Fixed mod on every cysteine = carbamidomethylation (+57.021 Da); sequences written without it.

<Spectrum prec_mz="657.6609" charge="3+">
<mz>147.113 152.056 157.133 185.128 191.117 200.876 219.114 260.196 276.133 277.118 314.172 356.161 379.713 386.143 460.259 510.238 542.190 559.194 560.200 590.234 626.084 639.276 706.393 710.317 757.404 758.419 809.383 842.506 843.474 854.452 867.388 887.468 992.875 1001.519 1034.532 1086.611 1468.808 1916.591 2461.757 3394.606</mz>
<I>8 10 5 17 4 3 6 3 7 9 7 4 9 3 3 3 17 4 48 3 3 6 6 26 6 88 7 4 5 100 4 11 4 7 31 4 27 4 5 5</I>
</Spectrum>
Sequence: FAGAYEAVQFEPCQLLK
Reliability: confident, 99%
Chemical formula: C91H135N21O26S
Calculated mass: 1969.9608 Da
Error: +0.0 ppm
Matched intensity: 39%
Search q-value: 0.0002
From protein: Trifunctional enzyme subunit alpha, mitochondrial (ech-1.2, Q9GYT0)
Location: 754-770
Organism: Caenorhabditis elegans
Measured neutral mass: 1969.961 Da
Stretches of unproven order: F1-A2, A4-Y5, P12-L15
Matched peaks:
y1 147.11
y2 260.20
y6 758.42
y6^2+ 379.71
y7 887.47
y8 1034.53
b2 219.11
b3 276.13
b5 510.24
b6 639.28
b7 710.32
b8 809.38
a2 191.12

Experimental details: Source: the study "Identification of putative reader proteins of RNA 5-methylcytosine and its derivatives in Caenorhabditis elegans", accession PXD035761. This sample is of Caenorhabditis elegans origin. Recorded for this sample: material: whole worm lysate, RNA bait pulldown; time: gravid adult; medium: NGM plates with E. coli HB101. Proteins were proteolysed with trypsin. The mass spectrometer used for acquisition was Q Exactive. The software merged each recognised isotope cluster into one peak at charge 1.